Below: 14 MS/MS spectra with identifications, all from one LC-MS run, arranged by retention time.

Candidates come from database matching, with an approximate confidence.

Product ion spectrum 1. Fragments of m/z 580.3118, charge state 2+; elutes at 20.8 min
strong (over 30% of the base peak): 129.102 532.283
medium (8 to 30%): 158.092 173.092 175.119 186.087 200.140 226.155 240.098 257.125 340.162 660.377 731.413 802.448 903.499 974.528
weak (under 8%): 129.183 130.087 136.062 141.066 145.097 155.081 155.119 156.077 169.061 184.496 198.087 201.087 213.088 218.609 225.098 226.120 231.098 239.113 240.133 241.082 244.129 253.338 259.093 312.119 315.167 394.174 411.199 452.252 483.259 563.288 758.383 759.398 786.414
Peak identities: 175.12 (y1), 532.28 (y5), 660.38 (y6), 731.41 (y7), 802.45 (y8), 903.50 (y9), 452.25 (y9++), 974.53 (y10), 186.09 (b2), 257.13 (b3), 786.41 (b9), 169.06 (b2-NH3), 239.11 (b3-H2O), 240.10 (b3-NH3), 340.16 (b4-H2O), 411.20 (b5-H2O), 158.09 (a2), 145.10 (int AT-CO), 155.08 (int AT-H2O), 173.09 (int AT), 200.14 (int AK), 226.12 (int AAT-H2O), 244.13 (int AAT), 315.17 (int AATA)
Top candidate: NAATAAKGTAQR
Chance of being right: 99%
Formula: C46H82N18O17

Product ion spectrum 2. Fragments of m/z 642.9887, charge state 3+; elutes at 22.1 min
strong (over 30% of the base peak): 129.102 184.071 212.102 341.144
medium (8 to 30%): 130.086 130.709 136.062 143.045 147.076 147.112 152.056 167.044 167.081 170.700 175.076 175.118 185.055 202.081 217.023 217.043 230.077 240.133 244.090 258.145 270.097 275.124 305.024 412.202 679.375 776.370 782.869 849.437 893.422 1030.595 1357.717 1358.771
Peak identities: 147.11 (y1), 1030.60 (y8), 1357.72 (y11), 679.38 (y11++), 849.44 (y14++), 230.08 (b2), 129.10 (y1-H2O), 130.09 (y1-NH3), 258.15 (y2-H2O), 202.08 (a2), 341.14 (int PNE)
Top candidate: NDPNEPTEKKRENVEK
Chance of being right: 90%
Formula: C79H131N25O31

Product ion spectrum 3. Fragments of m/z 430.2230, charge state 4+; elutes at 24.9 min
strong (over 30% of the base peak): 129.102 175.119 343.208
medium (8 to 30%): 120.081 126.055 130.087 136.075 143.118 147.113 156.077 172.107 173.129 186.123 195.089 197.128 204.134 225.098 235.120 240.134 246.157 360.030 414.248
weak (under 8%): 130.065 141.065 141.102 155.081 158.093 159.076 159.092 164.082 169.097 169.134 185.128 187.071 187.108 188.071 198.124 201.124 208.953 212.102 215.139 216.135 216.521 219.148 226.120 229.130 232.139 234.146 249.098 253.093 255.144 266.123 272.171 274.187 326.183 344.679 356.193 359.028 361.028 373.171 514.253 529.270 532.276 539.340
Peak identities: 175.12 (y1), 246.16 (y2), 343.21 (y3), 172.11 (y3++), 414.25 (y4), 529.27 (y5), 159.08 (b2), 532.28 (b6), 158.09 (y1-NH3), 229.13 (y2-NH3), 141.07 (b2-H2O), 326.18 (b4-H2O), 514.25 (b6-H2O), 240.13 (int APA), 373.17 (int EKD)
Top candidate: ASKGTSIEKDATDAPAR
Chance of being right: 90%
Formula: C70H120N22O28

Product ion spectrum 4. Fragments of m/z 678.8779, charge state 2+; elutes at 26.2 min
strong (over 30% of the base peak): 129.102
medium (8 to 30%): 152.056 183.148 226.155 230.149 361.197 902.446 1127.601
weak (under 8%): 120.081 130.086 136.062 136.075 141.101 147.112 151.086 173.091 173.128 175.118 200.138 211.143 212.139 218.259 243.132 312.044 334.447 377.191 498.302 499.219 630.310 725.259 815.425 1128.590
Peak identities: 630.31 (y6), 815.43 (y8), 902.45 (y9), 1127.60 (y11), 230.15 (b2), 243.13 (y2-H2O), 212.14 (b2-H2O), 498.30 (int PKSGK)
Top candidate: KTPKSGKGPSQEL
Chance of being right: 90%
Formula: C58H101N17O20

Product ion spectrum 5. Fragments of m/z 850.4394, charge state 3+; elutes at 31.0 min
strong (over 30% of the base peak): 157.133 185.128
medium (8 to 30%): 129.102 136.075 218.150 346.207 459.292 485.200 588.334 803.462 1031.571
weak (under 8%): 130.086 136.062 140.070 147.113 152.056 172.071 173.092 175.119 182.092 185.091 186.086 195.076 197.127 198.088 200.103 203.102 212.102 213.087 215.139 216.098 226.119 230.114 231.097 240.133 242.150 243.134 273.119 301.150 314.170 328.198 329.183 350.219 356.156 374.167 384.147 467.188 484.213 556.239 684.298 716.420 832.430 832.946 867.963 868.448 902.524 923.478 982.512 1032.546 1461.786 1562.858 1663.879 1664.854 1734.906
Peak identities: 147.11 (y1), 218.15 (y2), 346.21 (y3), 459.29 (y4), 588.33 (y5), 716.42 (y6), 803.46 (y7), 902.52 (y8), 1031.57 (y9), 1461.79 (y13), 1663.88 (y15), 1734.91 (y16), 867.96 (y16++), 982.51 (y18++), 185.13 (b2), 314.17 (b3), 129.10 (y1-H2O), 130.09 (y1-NH3), 328.20 (y3-H2O), 329.18 (y3-NH3), 923.48 (y17-NH3++), 157.13 (a2), 172.07 (int GN), 173.09 (int AT), 185.09 (int TT-H2O), 198.09 (int NT-H2O), 200.10 (int QA), 203.10 (int TT), 212.10 (int TQ-H2O), 213.09 (int ET-H2O), 215.14 (int IE-CO), 216.10 (int NT), 230.11 (int TQ), 231.10 (int ET), 242.15 (int IQ), 243.13 (int IE), 273.12 (int TGN), 301.15 (int TQA), 374.17 (int TGNT)
Top candidate: AIETGNTQATTSTNKEVSKEIQAK
Chance of being right: 99%
Formula: C105H181N31O42

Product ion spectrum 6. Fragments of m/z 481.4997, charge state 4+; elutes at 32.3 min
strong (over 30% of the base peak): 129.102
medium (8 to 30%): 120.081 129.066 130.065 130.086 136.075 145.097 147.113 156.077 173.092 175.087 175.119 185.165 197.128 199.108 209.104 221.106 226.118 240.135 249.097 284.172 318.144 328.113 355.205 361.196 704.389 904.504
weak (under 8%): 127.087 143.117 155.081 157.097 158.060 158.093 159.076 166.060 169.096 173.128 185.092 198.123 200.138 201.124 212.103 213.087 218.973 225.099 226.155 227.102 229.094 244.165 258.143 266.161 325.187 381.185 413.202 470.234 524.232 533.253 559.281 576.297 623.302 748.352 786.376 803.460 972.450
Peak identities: 147.11 (y1), 284.17 (y2), 355.21 (y3), 470.23 (y4), 972.45 (y8), 129.07 (b2), 129.10 (y1-H2O), 130.09 (y1-NH3), 266.16 (y2-H2O), 413.20 (y7-H2O++), 158.09 (a3)
Top candidate: AGGNPQVAKKEMEIDAHK
Chance of being right: 90%
Formula: C81H135N25O27S

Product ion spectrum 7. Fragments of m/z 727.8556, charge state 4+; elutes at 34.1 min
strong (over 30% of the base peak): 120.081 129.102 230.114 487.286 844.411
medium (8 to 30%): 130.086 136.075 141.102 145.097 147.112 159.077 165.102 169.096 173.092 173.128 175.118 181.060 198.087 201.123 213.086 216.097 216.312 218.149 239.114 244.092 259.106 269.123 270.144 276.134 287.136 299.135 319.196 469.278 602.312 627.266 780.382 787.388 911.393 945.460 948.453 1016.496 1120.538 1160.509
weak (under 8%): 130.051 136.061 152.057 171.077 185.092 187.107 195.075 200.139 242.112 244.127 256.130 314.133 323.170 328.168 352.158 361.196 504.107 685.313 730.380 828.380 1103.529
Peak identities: 147.11 (y1), 218.15 (y2), 319.20 (y3), 487.29 (y5), 602.31 (y6), 787.39 (y8), 844.41 (y9), 945.46 (y10), 1016.50 (y11), 1103.53 (y12), 276.13 (b2), 129.10 (y1-H2O), 130.09 (y1-NH3), 200.14 (y2-H2O), 201.12 (y2-NH3), 187.11 (y4-NH3++), 469.28 (y5-H2O), 259.11 (b2-NH3), 141.10 (int PA-CO), 145.10 (int TA-CO), 159.08 (int SA), 169.10 (int PA), 173.09 (int TA), 185.09 (int DP-CO), 198.09 (int NT-H2O), 213.09 (int DP), 216.10 (int NT), 230.11 (int TQ), 244.09 (int QD), 244.13 (int ATA), 269.12 (int ANT-H2O), 270.14 (int PAT), 287.14 (int ANT), 120.08 (F immonium)
Top candidate: FQKSKEEAGDVANTATQSATGGQDPATAK
Chance of being right: 90%
Formula: C120H194N36O48

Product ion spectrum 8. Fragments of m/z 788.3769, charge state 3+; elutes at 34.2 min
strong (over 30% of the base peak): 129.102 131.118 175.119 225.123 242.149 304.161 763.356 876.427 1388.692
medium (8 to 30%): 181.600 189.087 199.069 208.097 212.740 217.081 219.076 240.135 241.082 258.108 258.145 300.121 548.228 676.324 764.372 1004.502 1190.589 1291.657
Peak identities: 175.12 (y1), 304.16 (y2), 548.23 (y4), 676.32 (y5), 763.36 (y6), 876.43 (y7), 1004.50 (y8), 1190.59 (y10), 1291.66 (y11), 1388.69 (y12), 242.15 (b2), 225.12 (b2-NH3), 189.09 (int TS), 199.07 (int SE-H2O), 217.08 (int SE), 240.14 (int KE-H2O), 258.11 (int QE), 258.15 (int KE)
Top candidate: IQETSEEASPTSVQLSKEDER
Chance of being right: 99%
Formula: C96H159N27O42

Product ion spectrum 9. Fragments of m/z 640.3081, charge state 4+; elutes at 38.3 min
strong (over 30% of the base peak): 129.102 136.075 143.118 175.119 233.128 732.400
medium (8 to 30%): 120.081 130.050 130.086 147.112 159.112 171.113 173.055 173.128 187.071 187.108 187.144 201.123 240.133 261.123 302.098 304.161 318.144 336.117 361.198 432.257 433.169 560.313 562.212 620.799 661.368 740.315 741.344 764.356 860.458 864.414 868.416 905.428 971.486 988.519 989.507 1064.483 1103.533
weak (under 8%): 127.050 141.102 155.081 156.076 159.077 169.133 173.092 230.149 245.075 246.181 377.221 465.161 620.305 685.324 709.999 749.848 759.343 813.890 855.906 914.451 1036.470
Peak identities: 175.12 (y1), 304.16 (y2), 432.26 (y3), 560.31 (y4), 661.37 (y5), 732.40 (y6), 860.46 (y7), 988.52 (y8), 1103.53 (y9), 620.80 (y10++), 685.32 (y11++), 749.85 (y12++), 813.89 (y13++), 864.41 (y14++), 1064.48 (y18++), 710.00 (y18+++), 764.36 (y19+++), 171.11 (b2), 971.49 (y8-NH3), 741.34 (y12-NH3++), 855.91 (y14-NH3++), 905.43 (y15-NH3++), 143.12 (a2), 155.08 (int AT-H2O), 173.06 (int GD), 173.09 (int AT), 173.13 (int VT-CO), 201.12 (int VT), 230.15 (int TK), 233.13 (int PY-CO), 245.08 (int DE), 261.12 (int PY), 302.10 (int GDE), 318.14 (int PYG), 336.12 (int YGD), 433.17 (int PYGD), 465.16 (int YGDE), 562.21 (int PYGDE), 136.08 (Y immonium)
Top candidate: GIPYGDEVTKEEHDQQATQKER
Chance of being right: 99%
Formula: C107H168N32O41

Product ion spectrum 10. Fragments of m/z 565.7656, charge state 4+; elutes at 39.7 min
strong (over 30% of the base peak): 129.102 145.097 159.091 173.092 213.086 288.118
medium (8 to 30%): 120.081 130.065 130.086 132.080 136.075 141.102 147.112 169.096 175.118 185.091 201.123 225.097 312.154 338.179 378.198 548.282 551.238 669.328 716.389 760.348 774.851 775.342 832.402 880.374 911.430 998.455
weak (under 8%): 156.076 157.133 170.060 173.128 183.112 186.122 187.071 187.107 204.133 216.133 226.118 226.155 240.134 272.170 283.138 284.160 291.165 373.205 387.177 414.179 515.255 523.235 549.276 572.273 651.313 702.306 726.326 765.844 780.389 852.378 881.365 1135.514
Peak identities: 147.11 (y1), 204.13 (y2), 291.17 (y3), 378.20 (y4), 515.26 (y5), 572.27 (y6), 669.33 (y7), 911.43 (y11), 998.46 (y12), 1135.51 (y13), 726.33 (y17++), 774.85 (y18++), 173.09 (b2), 288.12 (b3), 129.10 (y1-H2O), 130.09 (y1-NH3), 186.12 (y2-H2O), 187.11 (y2-NH3), 651.31 (y7-H2O), 765.84 (y18-H2O++), 145.10 (a2), 226.12 (int PAG), 283.14 (int PAGG), 312.15 (int PDV), 414.18 (int PAGGM), 551.24 (int PAGGMH)
Top candidate: TADLPDVPAGGMHSGGGAPGHSSGK
Chance of being right: 99%
Formula: C93H146N30O34S

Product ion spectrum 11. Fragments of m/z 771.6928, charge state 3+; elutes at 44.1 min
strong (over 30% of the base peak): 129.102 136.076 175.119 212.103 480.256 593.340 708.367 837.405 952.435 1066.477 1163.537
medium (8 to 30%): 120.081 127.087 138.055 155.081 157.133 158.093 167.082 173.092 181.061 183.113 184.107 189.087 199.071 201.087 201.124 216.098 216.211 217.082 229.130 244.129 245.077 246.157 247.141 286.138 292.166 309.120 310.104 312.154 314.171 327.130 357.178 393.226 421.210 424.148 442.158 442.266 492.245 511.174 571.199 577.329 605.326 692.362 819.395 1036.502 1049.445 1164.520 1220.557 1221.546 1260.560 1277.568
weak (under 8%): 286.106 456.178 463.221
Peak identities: 175.12 (y1), 246.16 (y2), 393.23 (y3), 480.26 (y4), 593.34 (y5), 708.37 (y6), 837.41 (y7), 952.44 (y8), 1066.48 (y9), 1163.54 (y10), 1220.56 (y11), 1277.57 (y12), 292.17 (b2), 421.21 (b3), 492.25 (b4), 605.33 (b5), 692.36 (b6), 1036.50 (b9), 158.09 (y1-NH3), 229.13 (y2-NH3), 819.40 (y7-H2O), 1049.45 (y9-NH3), 1260.56 (y12-NH3), 127.09 (int GP-CO), 155.08 (int GP), 173.09 (int EA-CO), 183.11 (int LS-H2O), 184.11 (int PN-CO), 189.09 (int SE-CO), 199.07 (int SE-H2O), 201.09 (int EA), 201.12 (int LS), 212.10 (int PN), 216.10 (int SQ), 217.08 (int SE), 245.08 (int DE), 314.17 (int EAL), 327.13 (int PND), 442.27 (int KEAL), 463.22 (int DLSF), 571.20 (int PNDED), 120.08 (F immonium), 136.08 (Y immonium)
Top candidate: YKEALSESQGGPNDEDLSFAR
Chance of being right: 98%
Formula: C98H149N27O38

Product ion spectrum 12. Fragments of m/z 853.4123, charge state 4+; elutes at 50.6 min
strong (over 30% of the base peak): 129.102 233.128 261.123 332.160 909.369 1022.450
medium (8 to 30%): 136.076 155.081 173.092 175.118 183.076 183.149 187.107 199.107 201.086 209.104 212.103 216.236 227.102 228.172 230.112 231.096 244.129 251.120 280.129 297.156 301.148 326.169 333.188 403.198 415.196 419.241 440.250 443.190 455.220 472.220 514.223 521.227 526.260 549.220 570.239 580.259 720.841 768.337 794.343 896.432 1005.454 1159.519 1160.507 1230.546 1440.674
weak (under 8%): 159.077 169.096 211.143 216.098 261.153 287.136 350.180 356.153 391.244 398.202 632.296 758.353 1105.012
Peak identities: 175.12 (y1), 333.19 (y3), 794.34 (y7), 909.37 (y8), 1022.45 (y9), 1159.52 (y10), 580.26 (y10++), 1230.55 (y11), 1440.67 (y13), 720.84 (y13++), 1005.45 (y18++), 201.09 (b2), 183.08 (b2-H2O), 280.13 (b3-H2O), 443.19 (b4-H2O), 514.22 (b5-H2O), 173.09 (a2), 212.10 (int AAS-H2O), 216.10 (int AGS), 230.11 (int AAS), 244.13 (int GSV), 287.14 (int SAAG), 301.15 (int AASA), 326.17 (int PEV), 332.16 (int APY), 403.20 (int APYA), 419.24 (int PLAH), 570.24 (int PEVED), 136.08 (Y immonium)
Top candidate: EAPYAASAAGSVKPTPEVEDPLAHIDNSMEASR
Chance of being right: 90%
Formula: C145H228N40O53S

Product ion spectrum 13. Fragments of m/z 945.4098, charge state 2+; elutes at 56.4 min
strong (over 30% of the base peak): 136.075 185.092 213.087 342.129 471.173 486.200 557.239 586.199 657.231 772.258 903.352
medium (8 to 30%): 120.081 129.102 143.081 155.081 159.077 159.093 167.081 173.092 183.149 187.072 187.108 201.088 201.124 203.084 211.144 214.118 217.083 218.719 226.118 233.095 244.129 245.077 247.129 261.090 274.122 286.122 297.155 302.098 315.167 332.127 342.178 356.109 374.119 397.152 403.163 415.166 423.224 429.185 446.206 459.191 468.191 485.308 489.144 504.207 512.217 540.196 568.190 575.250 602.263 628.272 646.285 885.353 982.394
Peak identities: 247.13 (y2), 903.35 (y8), 261.09 (b2), 332.13 (b3), 504.21 (b5), 575.25 (b6), 646.29 (b7), 885.35 (y8-H2O), 415.17 (b4-H2O), 486.20 (b5-H2O), 557.24 (b6-H2O), 628.27 (b7-H2O), 233.10 (a2), 214.12 (int AAA), 226.12 (int ATA-H2O), 244.13 (int ATA), 274.12 (int AAM), 302.10 (int DAD), 315.17 (int ATAA), 342.13 (int PDE), 356.11 (int DEE-H2O), 374.12 (int DEE), 423.22 (int PLPD), 471.17 (int PDEE), 489.14 (int DEED), 586.20 (int PDEED), 657.23 (int PDEEDA)
Top candidate: EMATAAAMPLPDEEDADL
Chance of being right: 90%
Formula: C78H124N18O32S2

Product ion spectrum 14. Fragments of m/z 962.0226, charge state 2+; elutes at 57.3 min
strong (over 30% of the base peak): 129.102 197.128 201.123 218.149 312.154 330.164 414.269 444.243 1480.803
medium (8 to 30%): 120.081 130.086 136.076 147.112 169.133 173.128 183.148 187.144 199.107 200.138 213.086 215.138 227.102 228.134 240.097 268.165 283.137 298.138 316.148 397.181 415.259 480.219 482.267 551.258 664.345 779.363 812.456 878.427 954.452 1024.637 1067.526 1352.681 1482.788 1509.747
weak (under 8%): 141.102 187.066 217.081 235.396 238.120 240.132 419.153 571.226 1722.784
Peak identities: 147.11 (y1), 218.15 (y2), 414.27 (y4), 1480.80 (y13), 215.14 (b2), 330.16 (b3), 129.10 (y1-H2O), 130.09 (y1-NH3), 200.14 (y2-H2O), 201.12 (y2-NH3), 197.13 (b2-H2O), 312.15 (b3-H2O), 187.14 (a2), 213.09 (int PD), 217.08 (int TD), 268.17 (int PVA)
Top candidate: LTDIPDEDLREVLPVAK
Chance of being right: 90%
Formula: C85H143N21O29

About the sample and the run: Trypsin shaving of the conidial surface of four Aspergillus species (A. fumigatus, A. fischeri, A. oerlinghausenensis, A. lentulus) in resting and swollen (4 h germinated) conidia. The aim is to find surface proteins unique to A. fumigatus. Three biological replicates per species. Proteolytic enzyme: trypsin. Run on Q Exactive HF.